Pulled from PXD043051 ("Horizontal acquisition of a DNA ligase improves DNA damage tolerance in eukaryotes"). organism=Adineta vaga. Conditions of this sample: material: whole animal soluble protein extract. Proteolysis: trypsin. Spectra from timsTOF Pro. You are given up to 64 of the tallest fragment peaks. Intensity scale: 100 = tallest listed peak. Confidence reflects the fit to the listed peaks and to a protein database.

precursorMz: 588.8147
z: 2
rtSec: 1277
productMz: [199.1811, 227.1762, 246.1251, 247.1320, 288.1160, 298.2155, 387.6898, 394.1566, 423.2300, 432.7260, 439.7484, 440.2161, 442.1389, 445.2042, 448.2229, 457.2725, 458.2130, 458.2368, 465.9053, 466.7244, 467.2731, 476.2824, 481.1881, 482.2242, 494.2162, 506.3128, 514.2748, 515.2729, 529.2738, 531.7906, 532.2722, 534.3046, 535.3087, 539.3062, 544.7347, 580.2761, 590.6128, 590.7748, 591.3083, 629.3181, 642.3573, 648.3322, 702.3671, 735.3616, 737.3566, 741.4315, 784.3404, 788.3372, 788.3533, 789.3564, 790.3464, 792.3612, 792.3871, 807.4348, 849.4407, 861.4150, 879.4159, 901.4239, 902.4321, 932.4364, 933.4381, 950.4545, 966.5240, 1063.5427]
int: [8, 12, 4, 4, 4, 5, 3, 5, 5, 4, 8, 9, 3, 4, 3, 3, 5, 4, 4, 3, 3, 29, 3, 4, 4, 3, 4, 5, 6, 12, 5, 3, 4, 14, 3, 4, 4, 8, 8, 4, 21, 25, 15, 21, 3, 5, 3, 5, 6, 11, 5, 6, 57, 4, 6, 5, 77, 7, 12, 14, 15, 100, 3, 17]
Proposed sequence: LLASGSGDTTVR (confidence 0.99)
PTMs: none
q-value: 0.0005
Observed mass: 1175.615 Da
Order taken from the database: T9-R12
Fragment assignments: 199.1811 a2, 227.1762 b2, 298.2155 b3, 387.6898 y8-18^2, 440.2161 y9^2, 466.7244 y10-18^2, 476.2824 y4, 532.2722 y11^2, 591.3083 y5, 648.3322 y6, 735.3616 y7, 792.3871 y8, 861.4150 y9-18, 879.4159 y9, 932.4364 y10-18, 933.4381 y10-17, 950.4545 y10, 1063.5427 y11